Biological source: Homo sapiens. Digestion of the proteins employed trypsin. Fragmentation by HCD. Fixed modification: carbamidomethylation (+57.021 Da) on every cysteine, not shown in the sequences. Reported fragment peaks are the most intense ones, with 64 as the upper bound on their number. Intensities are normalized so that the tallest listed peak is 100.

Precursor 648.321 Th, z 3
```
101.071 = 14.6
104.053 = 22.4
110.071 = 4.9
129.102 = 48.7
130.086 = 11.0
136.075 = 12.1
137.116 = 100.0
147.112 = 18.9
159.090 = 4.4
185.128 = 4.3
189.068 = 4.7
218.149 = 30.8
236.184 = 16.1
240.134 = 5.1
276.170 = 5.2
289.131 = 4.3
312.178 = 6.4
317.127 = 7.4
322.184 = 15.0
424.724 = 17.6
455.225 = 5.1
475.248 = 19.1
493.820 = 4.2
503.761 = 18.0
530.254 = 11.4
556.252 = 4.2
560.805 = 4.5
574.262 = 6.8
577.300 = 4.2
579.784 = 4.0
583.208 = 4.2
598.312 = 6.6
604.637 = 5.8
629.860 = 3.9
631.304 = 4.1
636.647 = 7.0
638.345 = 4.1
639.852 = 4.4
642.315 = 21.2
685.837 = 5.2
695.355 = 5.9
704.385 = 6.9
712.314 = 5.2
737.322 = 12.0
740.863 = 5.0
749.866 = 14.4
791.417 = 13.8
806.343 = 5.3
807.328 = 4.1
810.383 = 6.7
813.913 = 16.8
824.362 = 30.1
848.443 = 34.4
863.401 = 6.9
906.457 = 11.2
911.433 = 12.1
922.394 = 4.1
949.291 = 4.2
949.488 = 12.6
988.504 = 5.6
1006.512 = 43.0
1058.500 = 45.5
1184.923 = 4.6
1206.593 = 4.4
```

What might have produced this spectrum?
MGQKEYSIGTGSTKQEAK (99%)

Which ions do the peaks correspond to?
[(101.071, "imm(Q)"), (104.053, "imm(M)"), (129.102, "y1-H2O"), (130.086, "y1-NH3"), (136.075, "imm(Y)"), (147.112, "y1"), (189.068, "b2"), (218.149, "y2"), (289.131, "a3"), (317.127, "b3"), (424.724, "y8++"), (475.248, "y4"), (503.761, "y10++"), (556.252, "b5-H2O"), (574.262, "b5"), (604.637, "y17+++"), (642.315, "p-H2O+++"), (704.385, "y6"), (737.322, "b6"), (740.863, "y14-H2O++"), (749.866, "y14++"), (791.417, "y7"), (806.343, "b7-H2O"), (807.328, "b7-NH3"), (813.913, "y15++"), (824.362, "b7"), (848.443, "y8"), (863.401, "b16++"), (906.457, "y17++"), (949.488, "y9"), (988.504, "y10-H2O"), (1006.512, "y10")]